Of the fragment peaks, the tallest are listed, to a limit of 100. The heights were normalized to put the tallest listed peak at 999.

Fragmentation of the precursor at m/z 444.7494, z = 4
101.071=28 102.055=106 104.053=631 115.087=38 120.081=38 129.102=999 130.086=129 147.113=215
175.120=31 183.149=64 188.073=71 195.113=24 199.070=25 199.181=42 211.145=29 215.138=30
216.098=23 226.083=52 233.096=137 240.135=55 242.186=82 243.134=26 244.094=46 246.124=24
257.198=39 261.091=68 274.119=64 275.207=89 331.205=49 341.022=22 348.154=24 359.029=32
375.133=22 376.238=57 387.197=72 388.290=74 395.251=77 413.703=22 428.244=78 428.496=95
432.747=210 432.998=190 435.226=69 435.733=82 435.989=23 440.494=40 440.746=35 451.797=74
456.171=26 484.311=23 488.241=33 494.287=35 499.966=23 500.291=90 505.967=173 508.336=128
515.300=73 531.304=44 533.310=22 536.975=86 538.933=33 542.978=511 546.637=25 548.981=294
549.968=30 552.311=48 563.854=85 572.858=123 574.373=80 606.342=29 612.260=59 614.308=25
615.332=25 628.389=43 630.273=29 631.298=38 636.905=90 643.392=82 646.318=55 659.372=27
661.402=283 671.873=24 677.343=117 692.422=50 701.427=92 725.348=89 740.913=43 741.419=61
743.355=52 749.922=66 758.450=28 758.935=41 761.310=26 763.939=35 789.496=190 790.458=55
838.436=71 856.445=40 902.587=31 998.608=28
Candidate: MENEKELIKSWLKK
Reliability: 99%
Modified residues: none
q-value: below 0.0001
From protein: Uncharacterized protein (Amuc_1368, B2UKR9)
Protein positions: 1-14
Species: Akkermansia muciniphila
Identified fragments:
102.06 immonium E
104.05 immonium M
129.10 y1-H2O
130.09 y1-NH3
147.11 y1
215.14 internal-EL-CO
216.10 internal-EN-CO
226.08 internal-EN-H2O
233.10 a2
242.19 internal-IK
243.13 internal-EL
244.09 internal-EN
246.12 internal-SW-CO
257.20 y2-H2O
261.09 b2
274.12 internal-SW
275.21 y2
331.21 y5²⁺
375.13 b3
388.29 y3
395.25 y6²⁺
440.49 parent-NH3⁴⁺
440.75 parent-NH3⁴⁺ iso1
451.80 y7²⁺
484.31 internal-KELI
505.97 y12³⁺
508.34 y8²⁺
515.30 internal-IKSW
548.98 y13³⁺
563.85 y9-H2O²⁺
572.86 y9²⁺
574.37 y4
628.39 y10-NH3²⁺
636.91 y10²⁺
643.39 y5-H2O
661.40 y5
692.42 y11-H2O²⁺
701.43 y11²⁺
758.45 y12²⁺
761.31 b6
789.50 y6
902.59 y7

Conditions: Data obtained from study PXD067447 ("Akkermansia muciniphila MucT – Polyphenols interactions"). organism=Akkermansia muciniphila ATCC BAA-835. Recorded for this sample: strain: MucT (ATCC BAA-835); material: cells; medium: basal medium; treatment: vehicle control; time: 21 h. Enzymatic digestion was performed using trypsin. Fragmentation was carried out by HCD, with Orbitrap Exploris 480 as the instrument.